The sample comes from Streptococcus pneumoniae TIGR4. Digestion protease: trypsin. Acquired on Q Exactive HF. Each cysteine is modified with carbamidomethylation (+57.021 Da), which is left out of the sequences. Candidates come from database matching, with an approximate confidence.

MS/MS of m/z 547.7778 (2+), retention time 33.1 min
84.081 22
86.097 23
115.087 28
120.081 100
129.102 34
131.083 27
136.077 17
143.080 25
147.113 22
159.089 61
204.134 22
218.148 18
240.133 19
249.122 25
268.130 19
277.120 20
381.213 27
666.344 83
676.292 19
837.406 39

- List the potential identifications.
  ASVGNPSTYAK [secure, 99%]

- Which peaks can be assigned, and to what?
  imm K-NH3 = 84.081 | y_1-H2O = 129.102 | a_2 = 131.083 | imm Y = 136.077 | y_1 = 147.113 | y_2 = 218.148 | b_3-H2O = 240.133 | y_3 = 381.213 | y_6 = 666.344 | y_8 = 837.406

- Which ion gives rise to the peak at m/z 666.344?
  That's y_6 at m/z 666.344, in other words the last 6 residues (PSTYAK), charge 1+.

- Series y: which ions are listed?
  y1, y2, y3, y6 and y8.